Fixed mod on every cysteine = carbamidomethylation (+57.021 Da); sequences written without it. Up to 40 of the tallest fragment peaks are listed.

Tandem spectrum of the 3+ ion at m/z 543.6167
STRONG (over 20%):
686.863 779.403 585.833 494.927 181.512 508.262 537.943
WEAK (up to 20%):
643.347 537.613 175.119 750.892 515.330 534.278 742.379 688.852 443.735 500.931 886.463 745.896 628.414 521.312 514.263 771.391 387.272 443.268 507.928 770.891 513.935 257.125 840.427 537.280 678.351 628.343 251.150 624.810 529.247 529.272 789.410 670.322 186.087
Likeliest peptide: AGQSDEREQLQVLR
Chance of being right: 99%
Other candidates: -
Mods: none
Intensity explained: 64%
Backbone bonds with an ion: 10 of 13
Species: Chlamydomonas reinhardtii
Observed mass: 1627.828 Da
Order not fixed by the main ion series: R7-Q9, V12-L13
Ion assignments: [(175.119, "y(1)"), (186.087, "int GQ"), (257.125, "b(3)"), (387.272, "y(3)"), (500.931, "y(12)^3"), (515.330, "y(4)"), (521.312, "y(8)^2"), (537.613, "precursor-H2O^3"), (537.943, "precursor-NH3^3"), (585.833, "y(9)^2"), (628.414, "y(5)"), (643.347, "y(10)^2"), (678.351, "y(11)-NH3^2"), (686.863, "y(11)^2"), (742.379, "y(12)-NH3^2"), (750.892, "y(12)^2"), (770.891, "y(13)-NH3^2"), (771.391, "y(13)-NH3^2 iso1"), (779.403, "y(13)^2")]

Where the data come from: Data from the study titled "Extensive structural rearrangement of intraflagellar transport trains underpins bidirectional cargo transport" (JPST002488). Sample: Chlamydomonas reinhardtii. The study determines the structure of retrograde intraflagellar transport trains in Chlamydomonas cilia using cryo-electron tomography and in situ cross-linking mass spectrometry. Cilia from a temperature-sensitive dynein-2 mutant, shifted to the restrictive temperature to enrich retrograde trains, were cross-linked with DSSO during deciliation. Size-exclusion fractions of the digest were analysed by LC-MS in two independent preparations. Experimental condition: strain: CC-4422 (dhc1b-3, mt+); genotype: dhc1b-3 temperature-sensitive dynein-2 heavy chain mutant; material: cilia; treatment: 34 °C for 10 hours, in situ DSSO cross-linking; medium: Tris-acetate-phosphate (TAP); extract: DSSO cross-linked peptides, size exclusion chromatography fraction; fraction: SEC B12. For digestion, trypsin was used. Recorded on Orbitrap Eclipse.